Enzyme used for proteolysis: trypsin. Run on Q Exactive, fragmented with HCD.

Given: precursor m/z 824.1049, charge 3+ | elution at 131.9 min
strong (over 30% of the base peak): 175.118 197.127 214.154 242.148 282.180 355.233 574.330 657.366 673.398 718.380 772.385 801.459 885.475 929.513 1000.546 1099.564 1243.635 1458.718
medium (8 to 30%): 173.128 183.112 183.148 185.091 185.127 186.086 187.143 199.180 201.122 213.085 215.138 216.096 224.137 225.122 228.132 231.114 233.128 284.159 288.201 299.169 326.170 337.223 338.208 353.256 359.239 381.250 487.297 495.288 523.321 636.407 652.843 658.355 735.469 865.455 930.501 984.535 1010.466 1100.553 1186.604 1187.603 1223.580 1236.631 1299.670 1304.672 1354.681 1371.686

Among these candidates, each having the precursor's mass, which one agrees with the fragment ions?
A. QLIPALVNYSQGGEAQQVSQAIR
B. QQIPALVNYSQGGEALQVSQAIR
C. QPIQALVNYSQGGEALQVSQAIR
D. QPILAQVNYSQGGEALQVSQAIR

Option A. Looking at matched b and y ions, we get 18 for A, 8 for B, 8 for C and 9 for D.

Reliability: firm
Ion assignments: 175.118 -> y1; 288.201 -> y2; 359.239 -> y3; 487.297 -> y4; 574.330 -> y5; 673.398 -> y6; 801.459 -> y7; 929.513 -> y8; 1000.546 -> y9; 1186.604 -> y11; 1243.635 -> y12; 1371.686 -> y13; 1458.718 -> y14; 242.148 -> b2; 355.233 -> b3; 523.321 -> b5; 636.407 -> b6; 735.469 -> b7; 1354.681 -> y13-NH3; 224.137 -> b2-H2O; 225.122 -> b2-NH3; 337.223 -> b3-H2O; 338.208 -> b3-NH3; 214.154 -> a2; 185.127 -> internal AL; 186.086 -> internal QG; 216.096 -> internal SQ; 228.132 -> internal QV; 282.180 -> internal IPA; 381.250 -> internal PALV; 495.288 -> internal PALVN; 658.355 -> internal PALVNY; 1187.603 -> y11 13C